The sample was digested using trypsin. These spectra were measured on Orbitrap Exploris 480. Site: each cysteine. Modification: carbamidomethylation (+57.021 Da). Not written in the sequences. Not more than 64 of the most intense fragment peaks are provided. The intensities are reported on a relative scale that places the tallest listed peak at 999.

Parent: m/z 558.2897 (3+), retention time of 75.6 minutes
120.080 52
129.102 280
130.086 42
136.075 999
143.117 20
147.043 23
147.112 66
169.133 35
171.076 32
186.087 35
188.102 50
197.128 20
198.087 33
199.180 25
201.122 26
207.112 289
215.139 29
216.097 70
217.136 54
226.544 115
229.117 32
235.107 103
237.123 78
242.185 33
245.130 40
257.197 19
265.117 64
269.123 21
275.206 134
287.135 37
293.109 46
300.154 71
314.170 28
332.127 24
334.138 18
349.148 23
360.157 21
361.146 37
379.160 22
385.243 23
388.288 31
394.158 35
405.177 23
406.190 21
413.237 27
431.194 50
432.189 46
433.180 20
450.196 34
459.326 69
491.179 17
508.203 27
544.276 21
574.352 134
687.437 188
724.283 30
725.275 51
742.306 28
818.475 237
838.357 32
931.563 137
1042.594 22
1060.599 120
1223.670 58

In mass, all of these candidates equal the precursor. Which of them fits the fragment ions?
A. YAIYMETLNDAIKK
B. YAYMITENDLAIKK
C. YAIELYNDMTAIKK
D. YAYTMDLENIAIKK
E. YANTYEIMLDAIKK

E fits best.

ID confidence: 99%
Marked peaks:
136.075: immonium Y
207.112: a2
129.102: y1-H2O
818.475: y7
687.437: y6
931.563: y8
275.206: y2
574.352: y5
1060.599: y9
235.107: b2
237.123: internal-TY-CO
300.154: internal-LDA
216.097: internal-NT
459.326: y4
147.112: y1
265.117: internal-TY
1223.670: y10
217.136: internal-IM-CO
725.275: b6-NH3
431.194: internal-MLDA
188.102: internal-NT-CO
432.189: b4-H2O
130.086: y1-NH3
245.130: internal-IM
361.146: internal-NTY-H2O
287.135: internal-ANT
186.087: internal-AN
394.158: internal-TYE
450.196: b4
242.185: internal-IK
198.087: internal-NT-H2O
229.117: internal-LD
838.357: b7-NH3
388.288: y3
724.283: b6-H2O
742.306: b6
508.203: internal-NTYE
413.237: internal-LDAI
201.122: internal-LD-CO
349.148: b3
379.160: internal-NTY
1042.594: y9-H2O
269.123: internal-ANT-H2O
360.157: internal-MLD
257.197: y2-H2O